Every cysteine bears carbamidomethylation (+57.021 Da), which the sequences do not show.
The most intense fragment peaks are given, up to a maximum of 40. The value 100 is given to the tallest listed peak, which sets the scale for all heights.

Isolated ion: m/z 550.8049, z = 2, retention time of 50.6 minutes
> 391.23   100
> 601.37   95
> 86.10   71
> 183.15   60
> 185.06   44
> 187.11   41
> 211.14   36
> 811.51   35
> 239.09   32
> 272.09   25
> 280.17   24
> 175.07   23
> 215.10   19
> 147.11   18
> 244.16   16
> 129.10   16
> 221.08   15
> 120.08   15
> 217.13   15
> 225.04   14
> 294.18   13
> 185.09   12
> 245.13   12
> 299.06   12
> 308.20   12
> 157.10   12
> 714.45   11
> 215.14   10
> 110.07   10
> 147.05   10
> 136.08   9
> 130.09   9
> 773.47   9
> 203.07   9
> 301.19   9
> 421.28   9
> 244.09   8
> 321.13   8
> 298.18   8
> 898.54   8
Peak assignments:
147.11	y_1 +K
294.18	y_2 +F
391.23	y_3 +P
601.37	y_5 +PL
301.19	y_5^2
714.45	y_6 +L
811.51	y_7 +P
898.54	y_8 +S
203.07	b_2 +DS
129.10	y_1-H2O
130.09	y_1-NH3
185.06	b_2-H2O
272.09	b_3-H2O
175.07	a_2
157.10	SP-CO internal
183.15	PL-CO internal
185.09	SP internal
211.14	PL internal
217.13	PF-CO internal
245.13	PF internal
280.17	SPL-H2O internal
298.18	SPL internal
308.20	PLP internal
421.28	PLPL internal
86.10	L/I immonium
120.08	F immonium
First choice: DSSPLPLPFK
Probability: 0.99
Formula: C52H81N11O15
Precursor error: +3.5 ppm
Share of listed intensity explained: 77%
Cleavages seen: 7 of 9
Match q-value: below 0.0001
Observed mass: 1099.595 Da
Stretches of unproven order: D1-S2, P6-L7

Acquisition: Digestion: trypsin. The measurements used Q Exactive HF as the mass spectrometer and HCD for fragmentation.